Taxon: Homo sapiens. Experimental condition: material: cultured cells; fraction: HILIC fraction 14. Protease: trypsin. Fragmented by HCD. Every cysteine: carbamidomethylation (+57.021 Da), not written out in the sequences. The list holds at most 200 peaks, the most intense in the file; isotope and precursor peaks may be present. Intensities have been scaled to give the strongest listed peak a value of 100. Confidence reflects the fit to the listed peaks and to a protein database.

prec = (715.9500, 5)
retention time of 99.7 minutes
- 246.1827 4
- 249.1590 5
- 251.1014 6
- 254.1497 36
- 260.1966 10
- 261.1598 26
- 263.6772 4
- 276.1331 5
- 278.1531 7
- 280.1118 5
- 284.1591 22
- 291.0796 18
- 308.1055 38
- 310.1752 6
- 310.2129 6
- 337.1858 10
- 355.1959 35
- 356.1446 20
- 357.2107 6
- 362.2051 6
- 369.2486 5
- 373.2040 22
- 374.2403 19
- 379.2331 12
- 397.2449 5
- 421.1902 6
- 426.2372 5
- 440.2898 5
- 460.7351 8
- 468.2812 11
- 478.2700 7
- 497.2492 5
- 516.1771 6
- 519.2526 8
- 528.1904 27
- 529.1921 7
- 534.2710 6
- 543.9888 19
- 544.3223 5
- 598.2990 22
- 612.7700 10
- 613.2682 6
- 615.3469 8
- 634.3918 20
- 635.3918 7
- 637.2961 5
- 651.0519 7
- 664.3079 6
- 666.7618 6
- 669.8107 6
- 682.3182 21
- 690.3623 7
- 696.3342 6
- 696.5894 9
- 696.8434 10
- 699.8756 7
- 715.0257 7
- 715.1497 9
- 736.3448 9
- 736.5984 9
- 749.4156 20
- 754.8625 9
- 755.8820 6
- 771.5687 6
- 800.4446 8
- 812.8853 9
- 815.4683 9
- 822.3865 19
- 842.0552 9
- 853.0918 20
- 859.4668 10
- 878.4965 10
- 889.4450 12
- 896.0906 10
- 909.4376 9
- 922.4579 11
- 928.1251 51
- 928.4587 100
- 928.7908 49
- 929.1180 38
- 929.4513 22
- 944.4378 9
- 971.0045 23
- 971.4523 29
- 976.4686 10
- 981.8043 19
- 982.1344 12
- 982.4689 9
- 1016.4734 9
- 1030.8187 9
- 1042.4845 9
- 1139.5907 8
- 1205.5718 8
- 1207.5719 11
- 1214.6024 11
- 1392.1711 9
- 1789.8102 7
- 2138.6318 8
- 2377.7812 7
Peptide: ASLTLFCPEEGDWKNSNLDRHN[Deamidated]LQDFINIK [moderate]; alternatively ASLTLFCPEEGDWKN[Deamidated]SNLDRHNLQDFINIK [very low]; alternatively ASLTLFCPEEGDWKNSN[Deamidated]LDRHNLQDFINIK [very low]
The doubt is over which residue is modified.
Protein match: Microtubule-associated protein 1B (MAP1B, P46821); Taxon: Homo sapiens; Precursor neutral mass: 3574.714 Da
Peak annotations (first sequence): y2 +IK 260.1966, y3 +N 374.2403, y5 +FI 634.3918, y6 +D 749.4156, y11++ 699.8756, y20++ 1214.6024, y21+++ +E 853.0918, y22+++ +E 896.0906, y23++ +P 1392.1711, y23+++ 928.4587, y24+++ +C 981.8043, y25+++ +F 1030.8187, b4 373.2040, b11 1205.5718, y3-NH3 357.2107, y7-H2O 859.4668, b3-H2O 254.1497, b4-H2O 355.1959, b5-H2O 468.2812, b6-H2O 615.3469, int(PEE) 356.1446, int(TLF) 362.2051, int(LFC) 421.1902, int(CPEE) 516.1771, int(PEEGD) 528.1904, int(PEEGD) isotope 529.1921, y5 isotope 635.3918, y23+++ isotope 928.7908, y23+++ 2nd isotope 929.1180, y23+++ 3rd isotope 929.4513, y24+++ isotope 982.1344, y24+++ 2nd isotope 982.4689